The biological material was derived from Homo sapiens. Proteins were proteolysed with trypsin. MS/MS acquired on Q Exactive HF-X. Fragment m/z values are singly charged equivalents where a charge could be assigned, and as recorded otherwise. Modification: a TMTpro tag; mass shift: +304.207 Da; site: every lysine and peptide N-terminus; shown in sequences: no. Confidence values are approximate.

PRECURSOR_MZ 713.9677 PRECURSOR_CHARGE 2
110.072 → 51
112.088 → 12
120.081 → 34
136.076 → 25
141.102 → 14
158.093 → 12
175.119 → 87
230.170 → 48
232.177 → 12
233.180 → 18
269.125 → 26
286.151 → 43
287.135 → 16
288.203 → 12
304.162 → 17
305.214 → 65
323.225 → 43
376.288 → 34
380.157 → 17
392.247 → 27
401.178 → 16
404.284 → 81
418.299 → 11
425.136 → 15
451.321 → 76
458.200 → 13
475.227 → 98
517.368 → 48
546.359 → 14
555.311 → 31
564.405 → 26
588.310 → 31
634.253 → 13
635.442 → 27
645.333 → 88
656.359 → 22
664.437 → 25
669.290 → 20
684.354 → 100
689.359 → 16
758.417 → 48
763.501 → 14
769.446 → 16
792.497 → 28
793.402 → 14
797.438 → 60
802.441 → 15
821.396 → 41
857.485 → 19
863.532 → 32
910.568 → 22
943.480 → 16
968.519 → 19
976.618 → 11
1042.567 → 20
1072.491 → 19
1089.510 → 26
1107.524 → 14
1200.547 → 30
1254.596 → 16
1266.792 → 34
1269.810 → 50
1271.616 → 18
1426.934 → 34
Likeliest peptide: VIFQALK (very high)
Chemical formula: C56[13C]14H117N11[15N]4O15
Theoretical neutral mass: 1425.9205 Da
Precursor mass error: +0.3 ppm
Matched intensity: 28%
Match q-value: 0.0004
From protein: 1-phosphatidylinositol 4,5-bisphosphate phosphodiesterase beta-4 (PLCB4, Q15147)
Position in protein: 181-187
Species: Homo sapiens
Order taken from the database: none
Annotated peaks:
110.072 → 51 none
112.088 → 12 none
120.081 → 34 F immonium
136.076 → 25 none
141.102 → 14 none
158.093 → 12 none
175.119 → 87 none
230.170 → 48 none
232.177 → 12 none
233.180 → 18 none
269.125 → 26 none
286.151 → 43 none
287.135 → 16 none
288.203 → 12 none
304.162 → 17 none
305.214 → 65 whole tag
323.225 → 43 none
376.288 → 34 a1
380.157 → 17 none
392.247 → 27 none
401.178 → 16 none
404.284 → 81 b1
418.299 → 11 none
425.136 → 15 none
451.321 → 76 y1
458.200 → 13 none
475.227 → 98 none
517.368 → 48 b2
546.359 → 14 none
555.311 → 31 none
564.405 → 26 y2
588.310 → 31 none
634.253 → 13 none
635.442 → 27 y3
645.333 → 88 none
656.359 → 22 none
664.437 → 25 b3
669.290 → 20 none
684.354 → 100 none
689.359 → 16 none
758.417 → 48 none
763.501 → 14 y4
769.446 → 16 none
792.497 → 28 b4
793.402 → 14 none
797.438 → 60 none
802.441 → 15 none
821.396 → 41 none
857.485 → 19 none
863.532 → 32 b5
910.568 → 22 y5
943.480 → 16 none
968.519 → 19 none
976.618 → 11 b6
1042.567 → 20 none
1072.491 → 19 none
1089.510 → 26 none
1107.524 → 14 none
1200.547 → 30 none
1254.596 → 16 none
1266.792 → 34 none
1269.810 → 50 none
1271.616 → 18 none
1426.934 → 34 prec